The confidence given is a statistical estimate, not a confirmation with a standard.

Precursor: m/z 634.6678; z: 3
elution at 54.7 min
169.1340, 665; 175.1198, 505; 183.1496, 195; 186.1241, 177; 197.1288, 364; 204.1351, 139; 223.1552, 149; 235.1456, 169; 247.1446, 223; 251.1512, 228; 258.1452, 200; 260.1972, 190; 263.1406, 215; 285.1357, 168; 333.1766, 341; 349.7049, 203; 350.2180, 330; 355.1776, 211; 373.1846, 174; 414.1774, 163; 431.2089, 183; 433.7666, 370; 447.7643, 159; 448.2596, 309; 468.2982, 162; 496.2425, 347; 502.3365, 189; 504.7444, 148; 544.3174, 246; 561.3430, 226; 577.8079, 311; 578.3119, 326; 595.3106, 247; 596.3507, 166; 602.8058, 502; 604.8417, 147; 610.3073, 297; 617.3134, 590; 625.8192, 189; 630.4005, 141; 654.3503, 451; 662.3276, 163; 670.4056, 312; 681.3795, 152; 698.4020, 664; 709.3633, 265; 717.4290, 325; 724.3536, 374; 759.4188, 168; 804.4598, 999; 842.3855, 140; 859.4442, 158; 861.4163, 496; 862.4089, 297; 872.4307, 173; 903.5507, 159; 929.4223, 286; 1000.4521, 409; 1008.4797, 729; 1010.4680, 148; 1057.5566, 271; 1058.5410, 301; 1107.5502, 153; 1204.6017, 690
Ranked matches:
1. K[+57.0215]YVLHPVFHEVYGEK (fair)
2. [+57.0215]-KYVLHPVFHEVYGEK (speculative)
These differ only in where the modification sits.
Source protein: Transferrin (692564, O97158); Observed mass: 1900.982 Da
Labelled peaks for the first candidate: 333.1766 y3, 496.2425 y4, 595.3106 y5, 724.3536 y6, 861.4163 y7, 431.2089 y7++, 1008.4797 y8, 504.7444 y8++, 1107.5502 y9, 1204.6017 y10, 602.8058 y10++, 448.2596 b3, 561.3430 b4, 698.4020 b5, 349.7049 b5++, 447.7643 b7++, 654.3503 b10++, 258.1452 y2-H2O, 662.3276 y11-H2O++, 544.3174 b4-NH3, 681.3795 b5-NH3, 670.4056 a5, 350.2180 internal VLH, 414.1774 internal FHE

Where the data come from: The biological source of the sample is Bombyx mori. Recorded for this sample: material: whole animal; time: pupa, day 3 post-pupation; stage: pupa. Proteolysis: trypsin. How were the spectra acquired? On Orbitrap Exploris 480, using HCD.